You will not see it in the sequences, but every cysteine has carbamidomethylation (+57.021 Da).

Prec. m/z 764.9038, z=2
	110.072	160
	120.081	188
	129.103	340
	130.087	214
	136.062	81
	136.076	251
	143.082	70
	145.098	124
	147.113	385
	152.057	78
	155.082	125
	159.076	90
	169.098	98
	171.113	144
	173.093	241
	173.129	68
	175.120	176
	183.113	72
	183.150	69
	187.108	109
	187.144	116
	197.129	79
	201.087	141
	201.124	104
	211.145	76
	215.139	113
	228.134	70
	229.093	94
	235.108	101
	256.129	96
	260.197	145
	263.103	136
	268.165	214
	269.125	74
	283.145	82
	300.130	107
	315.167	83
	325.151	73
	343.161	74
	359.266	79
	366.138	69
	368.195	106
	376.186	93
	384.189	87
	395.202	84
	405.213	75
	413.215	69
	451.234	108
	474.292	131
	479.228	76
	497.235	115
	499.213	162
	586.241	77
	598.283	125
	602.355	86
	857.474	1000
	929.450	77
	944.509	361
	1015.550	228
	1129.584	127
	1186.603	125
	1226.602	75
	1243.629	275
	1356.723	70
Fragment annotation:
mz,ion
147.11,y(1)
260.20,y(2)
359.27,y(3)
474.29,y(4)
602.36,y(5)
857.47,y(8)
944.51,y(9)
1015.55,y(10)
1129.58,y(11)
1186.60,y(12)
1243.63,y(13)
1356.72,y(14)
173.09,b(2)
129.10,y(1)-18
130.09,y(1)-17
1226.60,y(13)-17
155.08,b(2)-18
268.17,b(3)-18
497.24,b(6)-17
145.10,a(2)
159.08,AS internal
171.11,LG internal
187.14,TL-28 internal
197.13,TL-18 internal
215.14,TL internal
228.13,LGG internal
229.09,GGN internal
256.13,ASP internal
300.13,GGNA internal
343.16,QDV internal
384.19,PSAQ internal
499.21,PSAQD internal
598.28,PSAQDV internal
Candidate: ATLGGNASPSAQDVLK
Posterior probability: 99%
Modifications: none | Chemical formula: C64H109N19O24 | Bonds covered: 12 of 15 | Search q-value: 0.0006 | Measured neutral mass: 1527.793 Da | Termini: one end was not made by the enzyme

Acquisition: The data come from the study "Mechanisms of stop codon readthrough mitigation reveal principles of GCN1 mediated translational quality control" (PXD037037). Species in the dataset: Caenorhabditis elegans and Homo sapiens. The sample was digested using trypsin. The instrument was Q Exactive HF, and the fragmentation method was HCD.